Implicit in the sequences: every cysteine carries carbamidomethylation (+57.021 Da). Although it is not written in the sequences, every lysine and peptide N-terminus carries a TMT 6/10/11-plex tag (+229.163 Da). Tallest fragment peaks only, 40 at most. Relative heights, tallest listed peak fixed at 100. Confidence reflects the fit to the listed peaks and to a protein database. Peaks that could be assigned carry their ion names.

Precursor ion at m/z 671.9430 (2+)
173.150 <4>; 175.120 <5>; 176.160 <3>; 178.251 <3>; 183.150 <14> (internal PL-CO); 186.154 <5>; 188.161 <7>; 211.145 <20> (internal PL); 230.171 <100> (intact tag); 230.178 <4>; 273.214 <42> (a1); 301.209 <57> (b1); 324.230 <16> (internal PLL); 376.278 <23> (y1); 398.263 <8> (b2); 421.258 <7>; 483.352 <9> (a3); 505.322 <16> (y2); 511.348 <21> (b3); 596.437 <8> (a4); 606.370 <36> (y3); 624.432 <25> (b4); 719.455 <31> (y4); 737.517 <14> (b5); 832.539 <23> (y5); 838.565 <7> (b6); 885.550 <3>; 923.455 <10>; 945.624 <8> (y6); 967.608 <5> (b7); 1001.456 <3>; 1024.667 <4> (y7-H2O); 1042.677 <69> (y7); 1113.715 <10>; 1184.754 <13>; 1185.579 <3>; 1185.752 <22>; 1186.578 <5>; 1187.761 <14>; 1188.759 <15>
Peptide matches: {"APLLLTEK": 0.99}
Elemental formula: C57[13C]8H113N11[15N]2O16
Error: +5.7 ppm
Matched intensity: 80%
Bonds covered: 7 of 7
Observed mass: 1341.871 Da
Residues the ladder does not order: none

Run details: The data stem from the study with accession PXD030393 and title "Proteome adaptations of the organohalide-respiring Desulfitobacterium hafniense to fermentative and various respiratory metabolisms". The sample was obtained from Desulfitobacterium hafniense DCB-2. Conditions of this sample: strain: DCB-2; material: cells; extract: OFF-Gel peptide fraction; fraction: 07. Digestion enzyme: trypsin. Data were collected with HCD fragmentation on Orbitrap Fusion Lumos.